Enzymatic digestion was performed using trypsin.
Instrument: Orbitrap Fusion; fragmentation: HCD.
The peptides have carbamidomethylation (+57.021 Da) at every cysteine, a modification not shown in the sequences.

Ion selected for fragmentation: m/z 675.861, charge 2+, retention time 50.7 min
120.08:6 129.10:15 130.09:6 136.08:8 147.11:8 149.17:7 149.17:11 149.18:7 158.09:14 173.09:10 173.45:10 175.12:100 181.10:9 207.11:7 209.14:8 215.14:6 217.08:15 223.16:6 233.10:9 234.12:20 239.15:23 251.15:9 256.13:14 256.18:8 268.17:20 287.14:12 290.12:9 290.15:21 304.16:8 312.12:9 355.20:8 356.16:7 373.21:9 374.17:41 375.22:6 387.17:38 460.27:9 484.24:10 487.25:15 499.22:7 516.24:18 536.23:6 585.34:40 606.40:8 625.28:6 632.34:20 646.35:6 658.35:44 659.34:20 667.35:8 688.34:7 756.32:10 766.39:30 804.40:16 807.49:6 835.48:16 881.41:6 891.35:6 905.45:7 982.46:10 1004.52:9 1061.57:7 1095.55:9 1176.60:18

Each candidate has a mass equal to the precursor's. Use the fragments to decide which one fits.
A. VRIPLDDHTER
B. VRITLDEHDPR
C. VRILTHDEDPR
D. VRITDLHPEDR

Answer: D (VRITDLHPEDR). Count the b and y ions that match: 6 for A, 6 for B, 7 for C and 12 for D.

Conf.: very high, 99%
Fragment matches:
m/z 158.09: y1-NH3
m/z 175.12: y1
m/z 239.15: b2-NH3
m/z 256.18: b2
m/z 290.15: y2
m/z 499.22: y4-NH3
m/z 516.24: y4
m/z 585.34: b5
m/z 667.35: precursor-NH3(2+)
m/z 766.39: y6
m/z 807.49: a7
m/z 835.48: b7
m/z 881.41: y7
m/z 982.46: y8
m/z 1061.57: b9
m/z 1095.55: y9
m/z 1176.60: b10